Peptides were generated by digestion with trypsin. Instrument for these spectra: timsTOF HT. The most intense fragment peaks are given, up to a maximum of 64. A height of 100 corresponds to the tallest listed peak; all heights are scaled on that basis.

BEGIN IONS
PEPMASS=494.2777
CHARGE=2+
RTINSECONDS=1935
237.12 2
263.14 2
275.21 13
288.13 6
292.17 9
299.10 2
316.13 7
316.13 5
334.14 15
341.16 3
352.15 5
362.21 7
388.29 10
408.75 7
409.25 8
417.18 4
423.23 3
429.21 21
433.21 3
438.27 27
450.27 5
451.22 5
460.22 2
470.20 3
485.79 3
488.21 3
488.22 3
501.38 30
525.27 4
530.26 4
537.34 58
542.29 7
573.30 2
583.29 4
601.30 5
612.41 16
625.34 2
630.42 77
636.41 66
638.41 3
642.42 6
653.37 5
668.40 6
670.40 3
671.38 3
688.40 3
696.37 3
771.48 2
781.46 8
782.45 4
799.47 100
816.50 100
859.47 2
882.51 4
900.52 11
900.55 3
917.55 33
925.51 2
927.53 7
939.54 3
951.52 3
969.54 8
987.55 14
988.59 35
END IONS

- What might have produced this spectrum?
  STYVVYKK [0.99]

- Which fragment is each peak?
  275.21 y2 +KK, 438.27 y3 +Y, 537.34 y4 +V, 636.41 y5 +V, 799.47 y6 +Y, 900.52 y7 +T, 352.15 b3 +STY, 451.22 b4 +V, 782.45 y6-NH3, 882.51 y7-H2O, 334.14 b3-H2O, 433.21 b4-H2O, 423.23 a4, 987.55 parent, 362.21 YVV internal, 525.27 YVVY internal

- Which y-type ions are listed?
  y2, y3, y4, y5, y6 and y7.